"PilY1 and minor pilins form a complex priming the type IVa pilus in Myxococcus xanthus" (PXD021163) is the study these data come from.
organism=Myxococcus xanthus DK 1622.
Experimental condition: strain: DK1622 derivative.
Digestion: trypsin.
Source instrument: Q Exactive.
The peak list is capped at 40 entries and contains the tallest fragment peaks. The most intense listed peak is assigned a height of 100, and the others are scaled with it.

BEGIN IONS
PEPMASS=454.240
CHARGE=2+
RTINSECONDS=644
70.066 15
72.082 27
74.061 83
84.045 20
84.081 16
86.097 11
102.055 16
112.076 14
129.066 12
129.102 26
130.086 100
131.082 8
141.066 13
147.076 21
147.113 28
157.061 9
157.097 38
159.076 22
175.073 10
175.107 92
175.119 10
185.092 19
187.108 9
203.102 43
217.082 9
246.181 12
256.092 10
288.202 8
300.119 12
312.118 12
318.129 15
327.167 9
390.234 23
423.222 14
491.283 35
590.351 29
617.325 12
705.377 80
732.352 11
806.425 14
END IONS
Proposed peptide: TTDVTGSVK
Match probability: 99%
Alternative assignments: none
Monoisotopic mass: 906.4658 Da; Matched intensity: 74%; Backbone bonds with an ion: 7 of 8; Precursor neutral mass: 906.465 Da
Annotated peaks: 147.11 [y1 +K], 246.18 [y2 +V], 390.23 [y4 +GS], 491.28 [y5 +T], 590.35 [y6 +V], 705.38 [y7 +D], 806.43 [y8 +T], 203.10 [b2 +TT], 318.13 [b3 +D], 129.10 [y1-H2O], 130.09 [y1-NH3], 187.11 [y4-NH3++], 185.09 [b2-H2O], 300.12 [b3-H2O], 74.06 [a1], 175.11 [a2], 131.08 [internal TG-CO], 141.07 [internal TG-H2O], 159.08 [internal TG], 217.08 [internal TD], 72.08 [imm V], 84.08 [imm K-NH3]